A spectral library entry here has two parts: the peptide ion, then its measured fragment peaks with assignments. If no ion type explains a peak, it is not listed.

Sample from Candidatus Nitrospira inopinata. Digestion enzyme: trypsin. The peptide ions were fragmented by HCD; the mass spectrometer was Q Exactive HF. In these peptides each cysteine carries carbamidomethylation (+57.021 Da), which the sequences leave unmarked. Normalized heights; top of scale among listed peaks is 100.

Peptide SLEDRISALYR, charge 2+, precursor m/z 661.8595
102.06 8 Imm-E
112.09 11 Imm-R-NH3
136.08 41 Imm-Y
157.11 4 y1-H2O
158.09 15 y1-NH3
159.08 4 int(SA)
173.13 52 a2
175.12 97 y1
183.11 9 b2-H2O
201.12 100 b2
215.14 9 int(LE-CO)
243.13 7 int(LE)
321.16 16 y2-NH3
330.17 3 b3
338.18 7 y2
431.25 3 y7-NH3 2+
439.76 84 y7 2+
451.27 5 y3
497.28 51 y8 2+
522.31 5 y4
561.80 3 y9 2+
584.27 3 b5-NH3
601.29 6 b5
609.34 21 y5
652.85 27 prec-H2O 2+
722.42 18 y6
801.41 3 b7
844.46 4 a8
861.49 4 y7-NH3
872.45 13 b8
957.53 8 a9
976.52 14 y8-NH3
985.53 29 b9
1105.57 19 y9-NH3
1120.60 14 a10
1148.60 19 b10
Assignment confidence: secure

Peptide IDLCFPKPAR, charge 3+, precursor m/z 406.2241
84.08 4 Imm-K-NH3
86.10 100 Imm-L/I
120.08 13 Imm-F
133.04 23 Imm-C(cam)
141.10 2 int(PA-CO)
158.09 2 y1-NH3
169.10 3 int(PA)
175.12 17 y1
201.12 27 a2
226.16 7 int(PK)
229.12 10 b2
246.13 1 int(LC-CO)
274.12 9 int(LC)
280.11 11 int(CF-CO)
284.68 6 y5 2+
308.11 3 int(CF)
326.18 3 y3-NH3
343.21 14 y3
358.22 8 y6 2+
389.15 15 int(DLC)
429.72 2 y7-NH3 2+
438.23 17 y7 2+
471.31 5 y4
494.77 11 y8 2+
543.78 1 y9-NH3 2+
551.33 2 y5-NH3
552.29 23 y9 2+
568.36 68 y5
715.43 26 y6
875.46 15 y7
Assignment confidence: secure

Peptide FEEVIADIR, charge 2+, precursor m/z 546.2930
84.05 3 Imm-E-H2O
86.10 25 Imm-L/I
102.06 9 Imm-E
112.09 2 Imm-R-NH3
120.08 94 Imm-F
157.11 1 y1-H2O
158.09 3 y1-NH3
175.12 20 y1
185.13 1 int(IA)
185.17 2 int(VI-CO)
201.12 7 int(EV-CO)
213.16 2 int(VI)
229.12 5 int(EV)
231.10 1 int(EE-CO)
241.08 2 int(EE-H2O)
249.12 73 a2
259.09 6 int(EE)
271.18 4 y2-NH3
277.12 52 b2
288.20 100 y2
294.18 2 y5 2+
300.16 3 int(IAD)
340.15 2 int(EEV-H2O)
358.16 3 int(EEV)
378.17 1 a3
386.20 2 y3-NH3
388.15 1 b3-H2O
399.23 1 y7-H2O 2+
403.23 6 y3
406.16 24 b3
457.24 2 y4-NH3
474.27 20 y4
477.23 2 a4
505.23 3 b4
570.33 1 y5-NH3
587.35 35 y5
686.42 26 y6
797.45 4 y7-H2O
815.46 49 y7
926.50 3 y8-H2O
944.51 9 y8
Assignment confidence: secure